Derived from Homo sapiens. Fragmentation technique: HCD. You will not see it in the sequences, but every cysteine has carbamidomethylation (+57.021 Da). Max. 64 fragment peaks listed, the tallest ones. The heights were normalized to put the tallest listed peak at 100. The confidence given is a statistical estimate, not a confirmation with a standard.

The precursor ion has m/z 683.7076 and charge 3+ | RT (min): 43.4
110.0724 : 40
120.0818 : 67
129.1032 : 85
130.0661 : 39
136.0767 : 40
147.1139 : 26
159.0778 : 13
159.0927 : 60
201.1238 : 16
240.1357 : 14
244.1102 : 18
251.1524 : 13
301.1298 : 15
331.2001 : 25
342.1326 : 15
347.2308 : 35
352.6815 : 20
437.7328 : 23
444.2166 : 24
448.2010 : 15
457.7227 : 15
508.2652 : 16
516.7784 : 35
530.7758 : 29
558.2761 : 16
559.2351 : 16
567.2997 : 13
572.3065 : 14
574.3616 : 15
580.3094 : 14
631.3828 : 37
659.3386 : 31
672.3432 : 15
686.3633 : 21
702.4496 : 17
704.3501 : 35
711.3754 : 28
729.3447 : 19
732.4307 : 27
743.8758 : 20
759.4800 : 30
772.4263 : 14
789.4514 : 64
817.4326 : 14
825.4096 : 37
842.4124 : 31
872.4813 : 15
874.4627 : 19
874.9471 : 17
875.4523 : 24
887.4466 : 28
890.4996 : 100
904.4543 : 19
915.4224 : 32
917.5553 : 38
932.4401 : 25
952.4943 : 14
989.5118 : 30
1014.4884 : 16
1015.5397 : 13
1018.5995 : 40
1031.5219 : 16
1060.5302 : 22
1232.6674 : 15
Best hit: KQFYHLGWVTGTGGGISLK
Certainty: near certain
Elemental formula: C96H145N25O25; Calculated mass: 2048.0843 Da; Explained intensity: 57%; Organism: Homo sapiens; Measured neutral mass: 2048.101 Da; Stretches of unproven order: K1-Y4, G14-I16, S17-L18
Peak annotations: 110.0724 is imm(H), 120.0818 is imm(F), 129.1032 is y1-H2O, 136.0767 is imm(Y), 147.1139 is y1, 159.0778 is TG internal, 159.0927 is imm(W), 201.1238 is VT internal, 240.1357 is b2-NH3, 244.1102 is GW internal, 251.1524 is HL internal, 301.1298 is YH internal, 347.2308 is y3, 352.6815 is b5^2, 437.7328 is b7^2, 448.2010 is FYH internal, 530.7758 is b8^2, 567.2997 is b4, 574.3616 is y6, 580.3094 is b9^2, 631.3828 is y7, 659.3386 is b11^2, 704.3501 is b5, 732.4307 is y8, 772.4263 is y9-NH3, 789.4514 is y9, 817.4326 is b6, 872.4813 is y10-H2O, 874.4627 is b7, 890.4996 is y10, 952.4943 is y18-NH3^2, 1060.5302 is b8, 1232.6674 is y13